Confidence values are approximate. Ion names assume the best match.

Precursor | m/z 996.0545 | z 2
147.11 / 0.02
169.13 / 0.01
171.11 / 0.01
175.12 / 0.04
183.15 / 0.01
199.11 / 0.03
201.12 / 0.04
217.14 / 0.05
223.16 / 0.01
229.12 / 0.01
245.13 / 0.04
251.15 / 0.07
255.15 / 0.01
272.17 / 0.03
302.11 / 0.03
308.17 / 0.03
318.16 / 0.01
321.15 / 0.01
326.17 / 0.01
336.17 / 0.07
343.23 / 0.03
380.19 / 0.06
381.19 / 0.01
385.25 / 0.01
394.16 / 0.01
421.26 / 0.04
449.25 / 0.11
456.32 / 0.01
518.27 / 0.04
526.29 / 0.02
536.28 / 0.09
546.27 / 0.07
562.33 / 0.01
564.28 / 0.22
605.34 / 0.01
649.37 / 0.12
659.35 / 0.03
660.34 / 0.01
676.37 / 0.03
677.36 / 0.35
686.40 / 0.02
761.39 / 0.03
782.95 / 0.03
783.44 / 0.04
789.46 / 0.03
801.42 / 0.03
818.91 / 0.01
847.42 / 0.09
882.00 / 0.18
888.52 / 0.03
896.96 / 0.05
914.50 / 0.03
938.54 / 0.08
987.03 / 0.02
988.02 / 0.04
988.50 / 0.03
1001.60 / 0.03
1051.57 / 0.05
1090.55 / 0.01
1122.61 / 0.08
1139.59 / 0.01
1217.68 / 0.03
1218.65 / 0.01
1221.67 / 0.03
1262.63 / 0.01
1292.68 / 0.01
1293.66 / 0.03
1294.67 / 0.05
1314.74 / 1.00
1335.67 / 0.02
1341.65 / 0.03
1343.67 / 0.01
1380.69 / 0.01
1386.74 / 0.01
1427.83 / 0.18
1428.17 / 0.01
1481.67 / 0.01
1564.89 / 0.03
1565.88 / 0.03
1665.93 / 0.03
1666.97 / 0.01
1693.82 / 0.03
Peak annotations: 175.12 [y1 +R] | 272.17 [y2 +P] | 385.25 [y3 +L] | 605.34 [y5 +GY] | 676.37 [y6 +A] | 789.46 [y7 +I] | 888.52 [y8 +V] | 1001.60 [y9 +I] | 1314.74 [y12 +P(ox)AE] | 1427.83 [y13 +L] | 1564.89 [y14 +H] | 782.95 [y14++] | 1665.93 [y15 +T] | 882.00 [y16++ +P] | 938.54 [y17++ +L] | 229.12 [b2 +DL] | 326.17 [b3 +P] | 564.28 [b5 +TH] | 677.36 [b6 +L] | 1386.74 [b13] | 255.15 [y2-NH3] | 546.27 [b5-H2O] | 659.35 [b6-H2O] | 649.37 [b12-H2O++] | 201.12 [a2] | 536.28 [a5] | 987.03 [parent-H2O++] | 171.11 [PT-CO internal] | 199.11 [PT internal] | 223.16 [HL-CO internal] | 251.15 [HL internal] | 318.16 [PTH-H2O internal] | 336.17 [PTH internal] | 449.25 [LPTH internal] | 526.29 [P(ox)AEIV internal] | 1565.88 [y14 13C]
Peptide matches:
- DLPTHLP(ox)AEIVIAGYLPR 45%
- other 55%

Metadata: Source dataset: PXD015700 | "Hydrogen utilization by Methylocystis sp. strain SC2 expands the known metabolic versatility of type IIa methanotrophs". Sample species: Methylocystis hydrogenophila. Experimental condition: strain: SC2; material: cells. Digestion was done with trypsin. The experiment used Q Exactive as its mass spectrometer.